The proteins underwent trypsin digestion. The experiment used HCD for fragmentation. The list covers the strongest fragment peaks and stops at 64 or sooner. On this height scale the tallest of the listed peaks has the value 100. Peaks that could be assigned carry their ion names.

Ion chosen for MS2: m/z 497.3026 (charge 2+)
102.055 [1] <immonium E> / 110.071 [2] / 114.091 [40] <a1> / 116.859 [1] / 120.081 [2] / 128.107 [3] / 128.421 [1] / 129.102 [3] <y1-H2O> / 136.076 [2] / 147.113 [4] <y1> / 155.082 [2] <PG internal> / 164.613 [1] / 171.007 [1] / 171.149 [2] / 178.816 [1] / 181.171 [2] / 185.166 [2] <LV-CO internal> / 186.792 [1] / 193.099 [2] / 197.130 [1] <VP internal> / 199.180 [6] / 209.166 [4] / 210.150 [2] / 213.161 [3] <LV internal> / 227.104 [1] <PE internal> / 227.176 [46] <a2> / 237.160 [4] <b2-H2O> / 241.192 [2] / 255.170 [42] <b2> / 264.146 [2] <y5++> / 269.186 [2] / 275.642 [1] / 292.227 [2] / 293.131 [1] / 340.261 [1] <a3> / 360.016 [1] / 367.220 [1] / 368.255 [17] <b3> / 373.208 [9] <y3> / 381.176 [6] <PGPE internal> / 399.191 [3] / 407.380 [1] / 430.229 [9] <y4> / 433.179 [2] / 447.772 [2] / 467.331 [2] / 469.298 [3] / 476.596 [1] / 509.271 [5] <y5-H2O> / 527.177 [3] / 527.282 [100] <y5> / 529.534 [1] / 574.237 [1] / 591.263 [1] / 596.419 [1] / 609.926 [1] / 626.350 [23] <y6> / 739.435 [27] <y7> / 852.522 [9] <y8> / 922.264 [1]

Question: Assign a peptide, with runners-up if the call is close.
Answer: [Acetyl]-VLLVPGPEK (99%)

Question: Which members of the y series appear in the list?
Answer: y1, y3, y4, y5, y6, y7 and y8.